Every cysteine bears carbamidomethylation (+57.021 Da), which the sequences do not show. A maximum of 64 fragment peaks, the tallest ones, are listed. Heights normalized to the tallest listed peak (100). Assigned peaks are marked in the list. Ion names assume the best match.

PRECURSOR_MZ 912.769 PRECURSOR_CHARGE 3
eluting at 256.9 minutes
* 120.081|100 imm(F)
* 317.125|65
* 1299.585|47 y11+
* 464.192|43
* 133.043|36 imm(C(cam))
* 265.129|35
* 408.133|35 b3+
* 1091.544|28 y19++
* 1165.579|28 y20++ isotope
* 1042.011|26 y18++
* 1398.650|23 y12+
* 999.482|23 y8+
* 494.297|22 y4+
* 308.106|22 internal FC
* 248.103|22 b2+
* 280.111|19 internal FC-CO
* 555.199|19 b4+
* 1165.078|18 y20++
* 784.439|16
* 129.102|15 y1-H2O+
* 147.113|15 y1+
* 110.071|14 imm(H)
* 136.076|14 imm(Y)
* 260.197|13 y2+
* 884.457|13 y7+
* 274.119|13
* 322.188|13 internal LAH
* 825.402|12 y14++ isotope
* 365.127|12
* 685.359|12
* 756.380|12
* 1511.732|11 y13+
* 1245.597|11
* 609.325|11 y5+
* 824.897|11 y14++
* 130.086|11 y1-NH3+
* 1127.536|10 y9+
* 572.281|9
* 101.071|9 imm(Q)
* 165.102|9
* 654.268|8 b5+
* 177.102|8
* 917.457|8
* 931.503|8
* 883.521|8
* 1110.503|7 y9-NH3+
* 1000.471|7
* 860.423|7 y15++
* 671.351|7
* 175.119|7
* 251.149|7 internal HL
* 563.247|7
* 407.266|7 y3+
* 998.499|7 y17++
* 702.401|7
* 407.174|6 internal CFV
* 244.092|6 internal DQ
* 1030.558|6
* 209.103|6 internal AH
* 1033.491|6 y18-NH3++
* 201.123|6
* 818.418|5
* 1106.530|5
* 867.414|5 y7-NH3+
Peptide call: (+43.01)-GFCFVSYLAHLVGDQDQFDSFLK
Confidence: 0.99
Mods: carbamylation on the N-terminus
Elemental formula: C126H178N30O37S
Calculated mass: 2735.2690 Da
Explained intensity: 69%
Cleavages seen: 18 of 22
Protein match: Aminopeptidase B (RNPEP, Q9H4A4)
Protein positions: 417-439
Species: Homo sapiens
Neutral mass: 2735.285 Da

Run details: Biological source: Homo sapiens. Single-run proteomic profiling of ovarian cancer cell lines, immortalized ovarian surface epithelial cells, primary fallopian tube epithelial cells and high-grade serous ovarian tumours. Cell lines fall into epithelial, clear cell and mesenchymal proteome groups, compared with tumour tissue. Experimental condition: material: cell line; strain: KURAMOCHI. The sample was digested using trypsin. Fragmentation by HCD.